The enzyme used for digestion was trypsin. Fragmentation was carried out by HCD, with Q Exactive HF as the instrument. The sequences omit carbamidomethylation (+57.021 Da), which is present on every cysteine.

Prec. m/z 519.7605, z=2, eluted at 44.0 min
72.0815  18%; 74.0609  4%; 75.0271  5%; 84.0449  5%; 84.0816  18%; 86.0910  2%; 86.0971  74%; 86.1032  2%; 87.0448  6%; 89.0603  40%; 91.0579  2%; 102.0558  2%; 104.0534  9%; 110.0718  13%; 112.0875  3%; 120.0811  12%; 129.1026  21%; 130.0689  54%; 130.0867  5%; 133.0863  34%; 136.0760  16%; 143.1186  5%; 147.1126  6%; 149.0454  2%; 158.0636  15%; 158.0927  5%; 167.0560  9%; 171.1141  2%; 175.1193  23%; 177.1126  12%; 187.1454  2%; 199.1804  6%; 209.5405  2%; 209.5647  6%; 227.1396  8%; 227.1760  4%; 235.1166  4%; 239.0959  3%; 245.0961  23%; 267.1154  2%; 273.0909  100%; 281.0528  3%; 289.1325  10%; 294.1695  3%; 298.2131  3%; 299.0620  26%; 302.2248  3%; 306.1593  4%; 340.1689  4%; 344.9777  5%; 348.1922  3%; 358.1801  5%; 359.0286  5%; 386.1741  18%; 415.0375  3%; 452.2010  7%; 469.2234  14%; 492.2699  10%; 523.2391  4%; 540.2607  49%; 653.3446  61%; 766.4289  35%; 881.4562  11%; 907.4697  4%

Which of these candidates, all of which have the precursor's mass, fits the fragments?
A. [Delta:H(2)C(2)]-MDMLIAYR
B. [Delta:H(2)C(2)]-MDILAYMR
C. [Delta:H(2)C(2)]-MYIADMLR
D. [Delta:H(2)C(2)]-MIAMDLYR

Pick B, [Delta:H(2)C(2)]-MDILAYMR.

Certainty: 90%
Annotation:
| m/z | ion |
|---|---|
| 175.1193 | y1 |
| 306.1593 | y2 |
| 469.2234 | y3 |
| 540.2607 | y4 |
| 653.3446 | y5 |
| 766.4289 | y6 |
| 881.4562 | y7 |
| 158.0636 | b1 |
| 273.0909 | b2 |
| 386.1741 | b3 |
| 158.0927 | y1-NH3 |
| 289.1325 | y2-NH3 |
| 452.2010 | y3-NH3 |
| 523.2391 | y4-NH3 |
| 130.0689 | a1 |
| 245.0961 | a2 |
| 358.1801 | a3 |
| 199.1804 | internal IL-CO |
| 227.1760 | internal IL |
| 298.2131 | internal ILA |
| 348.1922 | internal LAY |
| 86.0971 | immonium L/I |
| 104.0534 | immonium M |
| 112.0875 | immonium R-NH3 |
| 136.0760 | immonium Y |